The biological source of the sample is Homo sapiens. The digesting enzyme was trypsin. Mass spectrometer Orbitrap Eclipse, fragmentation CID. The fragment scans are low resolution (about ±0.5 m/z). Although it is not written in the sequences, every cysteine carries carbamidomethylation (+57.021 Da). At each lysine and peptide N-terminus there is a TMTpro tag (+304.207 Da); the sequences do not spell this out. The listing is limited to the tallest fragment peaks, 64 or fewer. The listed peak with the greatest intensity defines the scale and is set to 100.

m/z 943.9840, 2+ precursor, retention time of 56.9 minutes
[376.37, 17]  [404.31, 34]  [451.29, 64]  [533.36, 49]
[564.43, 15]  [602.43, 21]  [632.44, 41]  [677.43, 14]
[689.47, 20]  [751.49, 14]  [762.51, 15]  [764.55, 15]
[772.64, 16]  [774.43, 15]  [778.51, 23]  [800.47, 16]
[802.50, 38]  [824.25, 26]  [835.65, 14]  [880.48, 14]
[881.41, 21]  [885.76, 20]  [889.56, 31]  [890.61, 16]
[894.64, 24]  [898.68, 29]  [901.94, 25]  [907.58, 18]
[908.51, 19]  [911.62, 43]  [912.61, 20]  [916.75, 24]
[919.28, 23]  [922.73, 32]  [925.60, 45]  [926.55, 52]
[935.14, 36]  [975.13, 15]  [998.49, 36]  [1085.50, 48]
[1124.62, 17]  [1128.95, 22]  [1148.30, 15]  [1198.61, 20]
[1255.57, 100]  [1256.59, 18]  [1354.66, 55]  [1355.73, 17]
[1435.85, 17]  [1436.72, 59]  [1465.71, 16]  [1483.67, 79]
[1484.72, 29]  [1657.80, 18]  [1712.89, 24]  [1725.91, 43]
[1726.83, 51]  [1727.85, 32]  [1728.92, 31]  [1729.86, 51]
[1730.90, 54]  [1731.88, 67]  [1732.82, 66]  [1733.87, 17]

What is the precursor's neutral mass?
Using (m/z − 1.00728) × 2, the mass is 1885.953 Da.

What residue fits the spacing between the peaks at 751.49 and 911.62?
The match is cysteine (C) with carbamidomethylation: gap 160.13, residue mass 160.03.

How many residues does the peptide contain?
14 residues long.

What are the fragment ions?
451.29 y3 +YIR, 751.49 y6 +QGD, 911.62 y7 +C, 998.49 y8 +S, 1085.50 y9 +S, 1198.61 y10 +L, 1255.57 y11 +G, 1354.66 y12 +V, 1483.67 y13 +E, 404.31 b1 +V, 533.36 b2 +E, 632.44 b3 +V, 689.47 b4 +G, 802.50 b5 +L, 889.56 b6 +S, 1436.72 b11, 1712.89 b13 +YI, 1465.71 y13-H2O, 376.37 a1, 935.14 precursor-H2O^2, 890.61 b6 13C, 912.61 y7 13C, 1256.59 y11 13C, 1355.73 y12 13C, 1484.72 y13 13C

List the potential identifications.
* VEVGLSSCQGDYIR	99%